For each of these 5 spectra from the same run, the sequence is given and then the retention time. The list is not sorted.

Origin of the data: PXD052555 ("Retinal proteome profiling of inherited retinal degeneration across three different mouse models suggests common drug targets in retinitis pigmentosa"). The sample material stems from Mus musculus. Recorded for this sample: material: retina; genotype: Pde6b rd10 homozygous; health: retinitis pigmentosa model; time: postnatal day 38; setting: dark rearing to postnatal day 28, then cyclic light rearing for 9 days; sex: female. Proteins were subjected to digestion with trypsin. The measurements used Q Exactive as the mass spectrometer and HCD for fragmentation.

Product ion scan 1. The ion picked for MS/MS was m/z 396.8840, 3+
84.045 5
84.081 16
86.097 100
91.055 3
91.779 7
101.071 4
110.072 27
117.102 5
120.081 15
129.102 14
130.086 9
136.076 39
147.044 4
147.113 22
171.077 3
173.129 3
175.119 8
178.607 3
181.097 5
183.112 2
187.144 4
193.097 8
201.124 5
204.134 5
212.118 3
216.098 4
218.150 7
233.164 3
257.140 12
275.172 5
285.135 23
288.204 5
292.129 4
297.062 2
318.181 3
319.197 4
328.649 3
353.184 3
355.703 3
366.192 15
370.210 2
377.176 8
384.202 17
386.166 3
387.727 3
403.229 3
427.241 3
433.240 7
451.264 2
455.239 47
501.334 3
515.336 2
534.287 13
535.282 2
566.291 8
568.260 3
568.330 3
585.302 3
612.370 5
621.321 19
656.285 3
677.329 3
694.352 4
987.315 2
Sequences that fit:
1) HFVALSTNTAK | firm
Peak assignments:
84.081 K-NH3 immonium
86.097 L/I immonium
110.072 H immonium
120.081 F immonium
129.102 y1-H2O
130.086 y1-NH3
147.113 y1
201.124 y2-NH3
216.098 internal TN
218.150 y2
257.140 a2
285.135 b2
318.181 internal FVA
319.197 y3
366.192 b3-H2O
384.202 b3
433.240 y4
455.239 b4
534.287 y5
621.321 y6
Recorded at 37.1 min

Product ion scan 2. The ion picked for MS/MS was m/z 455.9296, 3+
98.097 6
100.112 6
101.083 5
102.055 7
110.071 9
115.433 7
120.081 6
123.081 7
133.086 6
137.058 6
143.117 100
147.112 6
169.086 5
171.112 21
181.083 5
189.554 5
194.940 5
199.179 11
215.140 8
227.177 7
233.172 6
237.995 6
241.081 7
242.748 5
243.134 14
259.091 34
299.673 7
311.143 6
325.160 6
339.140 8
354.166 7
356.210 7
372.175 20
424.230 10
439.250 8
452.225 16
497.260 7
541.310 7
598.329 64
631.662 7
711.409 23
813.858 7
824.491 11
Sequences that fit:
1) GLEELLIGGSHLK | firm
Peak assignments:
102.055 E immonium
110.071 H immonium
143.117 a2
147.112 y1
171.112 b2
199.179 internal LL-CO
215.140 internal LE-CO
227.177 internal LL
241.081 internal EE-H2O
243.134 internal LE
259.091 internal EE
299.673 y6(2+)
339.140 internal GGSH
354.166 internal LEE-H2O
356.210 y7(2+)
372.175 internal LEE
541.310 y5
598.329 y6
711.409 y7
824.491 y8
Recorded at 105.9 min

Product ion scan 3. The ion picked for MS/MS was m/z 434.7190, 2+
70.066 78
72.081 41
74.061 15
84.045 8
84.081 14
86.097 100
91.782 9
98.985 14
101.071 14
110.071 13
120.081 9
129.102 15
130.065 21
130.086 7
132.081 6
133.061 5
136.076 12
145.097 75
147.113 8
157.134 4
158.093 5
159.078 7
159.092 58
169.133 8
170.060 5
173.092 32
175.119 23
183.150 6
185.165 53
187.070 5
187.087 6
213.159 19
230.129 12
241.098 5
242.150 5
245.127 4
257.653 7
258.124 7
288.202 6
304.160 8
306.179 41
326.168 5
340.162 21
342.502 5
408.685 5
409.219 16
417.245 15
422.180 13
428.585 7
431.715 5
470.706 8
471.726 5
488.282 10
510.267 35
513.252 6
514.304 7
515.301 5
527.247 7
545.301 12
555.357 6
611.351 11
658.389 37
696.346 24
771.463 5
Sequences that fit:
1) TAWTFSR | good
Peak assignments:
74.061 a1
120.081 F immonium
145.097 a2
158.093 y1-NH3
159.092 W immonium
173.092 b2
175.119 y1
245.127 y2-NH3
340.162 y5-NH3(2+)
409.219 y3
510.267 y4
696.346 y5
Recorded at 62.6 min

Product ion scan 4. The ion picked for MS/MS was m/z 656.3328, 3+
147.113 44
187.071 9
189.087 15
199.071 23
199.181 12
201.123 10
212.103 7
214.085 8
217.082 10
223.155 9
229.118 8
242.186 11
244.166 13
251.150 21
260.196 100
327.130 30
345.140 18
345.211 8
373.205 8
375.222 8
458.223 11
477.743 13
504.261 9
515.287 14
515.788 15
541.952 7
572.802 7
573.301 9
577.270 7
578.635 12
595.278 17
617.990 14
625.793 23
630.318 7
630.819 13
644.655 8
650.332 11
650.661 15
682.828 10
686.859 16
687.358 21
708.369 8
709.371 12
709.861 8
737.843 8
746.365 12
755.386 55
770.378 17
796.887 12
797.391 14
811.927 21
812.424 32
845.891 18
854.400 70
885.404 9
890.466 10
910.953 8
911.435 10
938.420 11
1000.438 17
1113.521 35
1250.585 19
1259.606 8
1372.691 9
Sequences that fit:
1) DTQLHLDDALRGQEDLK | firm
Peak assignments:
147.113 y1
187.071 internal DA
189.087 a2
199.071 b2-H2O
201.123 internal LD-CO
217.082 b2
223.155 internal LH-CO
229.118 internal LD
242.186 y2-H2O
251.150 internal LH
260.196 y2
327.130 b3-H2O
345.140 b3
375.222 y3
458.223 b4
504.261 y4
515.287 y9(2+)
515.788 y9(2+) M+1
572.802 y10(2+)
573.301 y10(2+) M+1
577.270 b5-H2O
595.278 b5
617.990 y16(3+)
630.318 y11(2+)
630.819 b11-H2O(2+)
650.332 precursor-H2O(3+)
650.661 precursor-NH3(3+)
686.859 y12(2+)
687.358 y12(2+) M+1
708.369 b6
755.386 y13(2+)
796.887 b14(2+)
797.391 b14(2+) M+1
811.927 y14(2+)
812.424 y14(2+) M+1
845.891 b15-NH3(2+)
854.400 b15(2+)
938.420 b8
Recorded at 77.5 min

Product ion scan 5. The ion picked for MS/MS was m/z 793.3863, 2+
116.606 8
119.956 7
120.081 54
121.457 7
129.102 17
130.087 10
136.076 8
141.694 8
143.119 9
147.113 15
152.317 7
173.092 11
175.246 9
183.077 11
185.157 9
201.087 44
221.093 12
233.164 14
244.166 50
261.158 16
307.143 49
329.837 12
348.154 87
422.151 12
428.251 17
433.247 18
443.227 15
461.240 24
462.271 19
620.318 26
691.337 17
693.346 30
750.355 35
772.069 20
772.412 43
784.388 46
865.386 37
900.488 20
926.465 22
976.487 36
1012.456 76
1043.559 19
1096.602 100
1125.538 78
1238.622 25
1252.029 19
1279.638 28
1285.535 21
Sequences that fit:
1) EAFLLFDRTGEC(+57.02)K | firm
Peak assignments:
120.081 F immonium
129.102 y1-H2O
130.087 y1-NH3
147.113 y1
173.092 a2
183.077 b2-H2O
201.087 b2
233.164 internal FL-CO
261.158 internal FL
307.143 y2
348.154 b3
433.247 a4
443.227 b4-H2O
461.240 b4
693.346 y11(2+)
750.355 y6
784.388 precursor-H2O(2+)
865.386 y7
1012.456 y8
1125.538 y9
1238.622 y10
1279.638 b11
Recorded at 91.0 min